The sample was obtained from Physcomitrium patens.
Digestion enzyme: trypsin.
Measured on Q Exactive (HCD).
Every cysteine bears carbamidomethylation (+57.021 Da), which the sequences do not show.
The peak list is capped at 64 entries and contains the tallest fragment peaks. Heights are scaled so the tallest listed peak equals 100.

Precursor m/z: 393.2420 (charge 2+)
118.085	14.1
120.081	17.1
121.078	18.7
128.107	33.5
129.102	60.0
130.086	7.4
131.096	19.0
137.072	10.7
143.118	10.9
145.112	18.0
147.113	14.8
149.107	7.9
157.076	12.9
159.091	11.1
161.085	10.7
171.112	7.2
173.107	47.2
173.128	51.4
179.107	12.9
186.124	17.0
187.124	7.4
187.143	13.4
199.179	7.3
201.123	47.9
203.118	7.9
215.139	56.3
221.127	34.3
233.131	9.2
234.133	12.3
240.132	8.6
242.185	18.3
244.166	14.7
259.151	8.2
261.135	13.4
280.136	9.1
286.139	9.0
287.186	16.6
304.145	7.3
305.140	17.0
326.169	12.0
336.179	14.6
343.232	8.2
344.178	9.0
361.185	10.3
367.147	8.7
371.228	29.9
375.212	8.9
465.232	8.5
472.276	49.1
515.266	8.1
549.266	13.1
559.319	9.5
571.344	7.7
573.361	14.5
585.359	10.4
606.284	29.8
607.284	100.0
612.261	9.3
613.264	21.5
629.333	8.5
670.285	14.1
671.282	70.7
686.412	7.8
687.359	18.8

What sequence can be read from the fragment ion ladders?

A precursor at m/z 393.2420 with charge 2+ means a neutral mass of 784.469 Da.

y ions in order from the C-terminus, measured from water plus a proton (19.018):
y1 118.085: +99.067 = V
y2 215.139: +97.054 = P
y3 344.178: +129.039 = E
y4 472.276: +128.098 = K
y5 585.359: +113.083 = L/I
y6 686.412: +101.053 = T
Between the last y ion and the whole peptide (MH+): 99.06 = V

b-ion series, N-terminus onward, starting at 1.007 (a proton):
b2 201.123: +200.116 = a gap consistent with L/I + S, or T + V
b ion 571.344: +370.221 = unidentified residues
Whole peptide (MH+, less water) minus the last b ion: 196.12 = a gap consistent with P + V

We match the spectrum to VTLKEPV, calculated mass 784.469 Da. The masses do not tell L from I, so that choice is not read from the ladders.

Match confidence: firm
Identified fragments:
mz,ion
118.085,y1
173.128,a2
201.123,b2
215.139,y2
326.169,y3-H2O
343.232,internal-TLK
344.178,y3
371.228,internal-LKE
472.276,y4
571.344,b5
585.359,y5
686.412,y6